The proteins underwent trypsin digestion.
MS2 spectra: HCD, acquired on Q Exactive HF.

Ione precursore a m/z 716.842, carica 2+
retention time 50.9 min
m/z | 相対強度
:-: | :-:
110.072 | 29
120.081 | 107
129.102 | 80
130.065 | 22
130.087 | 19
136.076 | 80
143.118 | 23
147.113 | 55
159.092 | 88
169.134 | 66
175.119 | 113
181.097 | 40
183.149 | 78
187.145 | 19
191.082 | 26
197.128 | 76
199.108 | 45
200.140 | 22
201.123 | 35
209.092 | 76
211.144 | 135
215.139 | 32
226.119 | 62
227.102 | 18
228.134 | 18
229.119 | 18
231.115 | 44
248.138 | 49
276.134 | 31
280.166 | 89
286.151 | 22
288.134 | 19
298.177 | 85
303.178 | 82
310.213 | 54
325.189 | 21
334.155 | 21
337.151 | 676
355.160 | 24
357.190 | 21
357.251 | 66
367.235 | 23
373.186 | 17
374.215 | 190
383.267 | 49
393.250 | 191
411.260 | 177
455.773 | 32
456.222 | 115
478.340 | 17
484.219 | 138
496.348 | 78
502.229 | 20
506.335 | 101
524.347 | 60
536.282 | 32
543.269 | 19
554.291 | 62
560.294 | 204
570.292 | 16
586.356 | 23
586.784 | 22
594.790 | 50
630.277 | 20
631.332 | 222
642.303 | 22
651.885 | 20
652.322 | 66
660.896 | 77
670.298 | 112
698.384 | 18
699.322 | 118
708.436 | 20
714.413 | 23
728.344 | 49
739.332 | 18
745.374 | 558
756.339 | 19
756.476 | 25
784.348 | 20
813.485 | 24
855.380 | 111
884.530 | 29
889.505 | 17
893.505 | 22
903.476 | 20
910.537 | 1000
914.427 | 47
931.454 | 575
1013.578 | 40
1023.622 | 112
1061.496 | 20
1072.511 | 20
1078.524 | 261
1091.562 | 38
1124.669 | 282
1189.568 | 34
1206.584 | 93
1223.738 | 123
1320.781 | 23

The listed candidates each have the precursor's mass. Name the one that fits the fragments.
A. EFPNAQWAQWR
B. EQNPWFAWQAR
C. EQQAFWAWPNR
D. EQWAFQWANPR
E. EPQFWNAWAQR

E

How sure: secure, 99%
Identified fragments:
- 175.119: y1
- 303.178: y2
- 374.215: y3
- 560.294: y4
- 631.332: y5
- 745.374: y6
- 931.454: y7
- 1078.524: y8
- 1206.584: y9
- 652.322: y10++
- 227.102: b2
- 355.160: b3
- 502.229: b4
- 286.151: y2-NH3
- 357.190: y3-NH3
- 543.269: y4-NH3
- 728.344: y6-NH3
- 914.427: y7-NH3
- 1061.496: y8-NH3
- 209.092: b2-H2O
- 337.151: b3-H2O
- 484.219: b4-H2O
- 670.298: b5-H2O
- 784.348: b6-H2O
- 855.380: b7-H2O
- 199.108: a2
- 226.119: PQ internal
- 248.138: QF-CO internal
- 276.134: QF internal
- 334.155: FW internal
- 373.186: PQF internal
- 120.081: imm. F
- 159.092: imm. W
Further peaks fit a co-eluting peptide: LPVTIPVQTQPLK/2 at m/z 717.44, with y1 147.113, b2 211.144, b3 310.213, y3 357.251, b4 411.260, b5 524.347, y5 586.356, y6 714.413, y7 813.485, y8 910.537, y9 1023.622, y10 1124.669, y11 1223.738, y12 1320.781